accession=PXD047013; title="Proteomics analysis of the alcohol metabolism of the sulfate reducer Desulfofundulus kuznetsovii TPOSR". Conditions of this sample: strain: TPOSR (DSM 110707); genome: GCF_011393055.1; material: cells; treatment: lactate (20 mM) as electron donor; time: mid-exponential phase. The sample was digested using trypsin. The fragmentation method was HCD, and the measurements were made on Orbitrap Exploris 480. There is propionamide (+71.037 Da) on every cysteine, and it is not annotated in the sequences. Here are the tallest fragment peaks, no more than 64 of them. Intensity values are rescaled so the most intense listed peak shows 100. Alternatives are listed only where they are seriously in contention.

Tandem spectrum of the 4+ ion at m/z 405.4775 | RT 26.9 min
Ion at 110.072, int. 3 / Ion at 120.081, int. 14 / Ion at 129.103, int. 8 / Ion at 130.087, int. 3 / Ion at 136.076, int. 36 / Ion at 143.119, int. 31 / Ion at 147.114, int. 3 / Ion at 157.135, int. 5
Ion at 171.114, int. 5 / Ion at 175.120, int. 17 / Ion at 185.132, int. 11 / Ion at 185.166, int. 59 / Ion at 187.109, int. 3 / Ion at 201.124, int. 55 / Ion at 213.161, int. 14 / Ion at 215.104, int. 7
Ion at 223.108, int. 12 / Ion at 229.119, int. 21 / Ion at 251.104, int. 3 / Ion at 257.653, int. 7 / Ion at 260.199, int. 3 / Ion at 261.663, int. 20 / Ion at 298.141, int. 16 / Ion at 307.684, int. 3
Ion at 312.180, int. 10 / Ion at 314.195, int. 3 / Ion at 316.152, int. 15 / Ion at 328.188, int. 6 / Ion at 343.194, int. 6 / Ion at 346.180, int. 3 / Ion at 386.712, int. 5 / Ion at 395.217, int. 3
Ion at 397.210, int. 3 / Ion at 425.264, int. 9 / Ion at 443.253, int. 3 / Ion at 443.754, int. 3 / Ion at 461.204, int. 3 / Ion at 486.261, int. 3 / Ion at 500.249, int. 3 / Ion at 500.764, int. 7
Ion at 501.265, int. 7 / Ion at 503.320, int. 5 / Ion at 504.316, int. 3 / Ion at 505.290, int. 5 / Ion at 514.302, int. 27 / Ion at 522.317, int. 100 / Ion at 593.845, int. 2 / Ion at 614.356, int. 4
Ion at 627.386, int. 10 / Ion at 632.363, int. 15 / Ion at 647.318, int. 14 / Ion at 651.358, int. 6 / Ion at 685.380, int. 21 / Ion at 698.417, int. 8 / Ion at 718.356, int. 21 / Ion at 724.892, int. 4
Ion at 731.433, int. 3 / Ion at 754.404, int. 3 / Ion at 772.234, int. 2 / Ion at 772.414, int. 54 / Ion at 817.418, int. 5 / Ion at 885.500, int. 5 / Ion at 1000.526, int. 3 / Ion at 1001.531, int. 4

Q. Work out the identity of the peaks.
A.
120.081: imm(F)
129.103: y1-18
130.087: y1-17
143.119: a2
147.114: y1
171.114: b2
260.199: y2
307.684: y5-18^2
503.320: y4
593.845: y10^2
614.356: y5-18
632.363: y5
651.358: y11^2
724.892: y12^2
731.433: y6
817.418: b7

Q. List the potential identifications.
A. AVFDRIDAVEDKIK (very strong)
Probable second peptide in the scan: LVDLSYPLHR, charge 3, m/z 404.90; its peaks: y1 175.120, b2 213.161, y2 312.180, b3 328.188, y3 425.264, y4 522.317, y5 685.380, y6 772.414, y7 885.500, y8 1000.526